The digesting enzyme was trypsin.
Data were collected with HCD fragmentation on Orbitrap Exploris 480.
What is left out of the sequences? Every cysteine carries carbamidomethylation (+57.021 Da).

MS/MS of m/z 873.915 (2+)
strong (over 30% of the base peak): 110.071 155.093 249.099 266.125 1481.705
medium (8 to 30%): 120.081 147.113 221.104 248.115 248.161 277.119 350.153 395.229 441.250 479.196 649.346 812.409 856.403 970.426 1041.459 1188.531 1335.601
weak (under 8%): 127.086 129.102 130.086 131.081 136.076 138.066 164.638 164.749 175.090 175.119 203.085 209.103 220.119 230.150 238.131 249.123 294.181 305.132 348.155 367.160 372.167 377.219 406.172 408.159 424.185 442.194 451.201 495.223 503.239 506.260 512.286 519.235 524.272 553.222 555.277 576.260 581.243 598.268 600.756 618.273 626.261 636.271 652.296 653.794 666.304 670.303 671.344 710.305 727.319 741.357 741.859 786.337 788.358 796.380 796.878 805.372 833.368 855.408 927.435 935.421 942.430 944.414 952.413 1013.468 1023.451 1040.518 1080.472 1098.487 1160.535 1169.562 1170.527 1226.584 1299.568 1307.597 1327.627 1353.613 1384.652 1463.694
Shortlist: {"HQPGTGEIDYHAFFK": "very strong, 99%"}
Elemental formula: C81H111N21O23
Intensity explained: 58%
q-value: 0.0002
Precursor neutral mass: 1745.815 Da
Explained peaks: 110.07 (H immonium); 120.08 (F immonium); 129.10 (y1-H2O); 130.09 (y1-NH3); 136.08 (Y immonium); 147.11 (y1); 209.10 (int. HA); 238.13 (a2); 248.12 (b2-H2O); 249.10 (b2-NH3); 266.13 (b2); 294.18 (y2); 372.17 (int. YHA); 441.25 (y3); 442.19 (int. PGTGE); 503.24 (b5-H2O); 512.29 (y4); 519.24 (int. YHAF); 555.28 (int. PGTGEI); 618.27 (b11++); 649.35 (y5); 653.79 (b12++); 741.36 (y13++); 741.86 (y13++ isotope); 796.38 (y14-H2O++); 796.88 (y14-NH3++); 812.41 (y6); 927.44 (y7); 935.42 (b9); 1040.52 (y8); 1080.47 (b10-H2O); 1098.49 (b10); 1169.56 (y9); 1226.58 (y10); 1327.63 (y11); 1384.65 (y12); 1463.69 (y13-H2O); 1481.71 (y13)